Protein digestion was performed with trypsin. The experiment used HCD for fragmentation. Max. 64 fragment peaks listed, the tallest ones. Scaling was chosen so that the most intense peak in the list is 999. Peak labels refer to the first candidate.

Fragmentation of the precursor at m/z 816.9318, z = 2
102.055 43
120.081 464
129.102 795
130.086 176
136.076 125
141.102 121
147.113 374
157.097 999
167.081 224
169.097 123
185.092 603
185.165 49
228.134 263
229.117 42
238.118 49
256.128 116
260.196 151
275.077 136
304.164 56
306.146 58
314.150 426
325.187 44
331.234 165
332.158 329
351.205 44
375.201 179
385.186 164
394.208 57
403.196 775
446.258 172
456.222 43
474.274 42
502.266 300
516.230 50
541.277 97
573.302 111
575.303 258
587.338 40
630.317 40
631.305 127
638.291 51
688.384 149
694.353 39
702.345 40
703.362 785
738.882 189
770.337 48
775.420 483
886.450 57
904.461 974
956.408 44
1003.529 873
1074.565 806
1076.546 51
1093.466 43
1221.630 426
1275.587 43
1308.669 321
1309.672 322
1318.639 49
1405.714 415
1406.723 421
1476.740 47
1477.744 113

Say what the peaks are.
ion	m/z
b1	157.097
y8	904.461
y9	1003.529
y10	1074.565
a1	129.102
y13++	703.362
int APSF	403.196
int PS	185.092
y7	775.420
imm F	120.081
int PSF-H2O	314.150
y11	1221.630
y13 isotope	1406.723
y13	1405.714
y1	147.113
int PSF	332.158
y12 isotope	1309.672
y12	1308.669
y9++	502.266
b2	228.134
y5	575.303
int PS-H2O	167.081
y14++	738.882
y1-NH3	130.086
y4	446.258
y3	331.234
y2	260.196
y6	688.384
int PSFAVE	631.305
int AP	169.097
int AP-CO	141.102
int APS	256.128
b5-H2O	541.277
int SFA	306.146
y8-H2O	886.450
b4-H2O	394.208
int APS-H2O	238.118
y14	1476.740
b3	325.187
imm E	102.055
int VE	229.117
b6	630.317
y13-H2O++	694.353

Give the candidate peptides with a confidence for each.
1) [+43.0058]-IAPSFAVESIEDALK [99%]

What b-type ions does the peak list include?
b1, b2, b3 and b6.

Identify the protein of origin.
Carbamoyl-phosphate synthase [ammonia], mitochondrial (CPS1, P31327), residues 561 to 575.

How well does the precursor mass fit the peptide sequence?
The calculated m/z comes out at 816.9276, for an error of +5.1 ppm.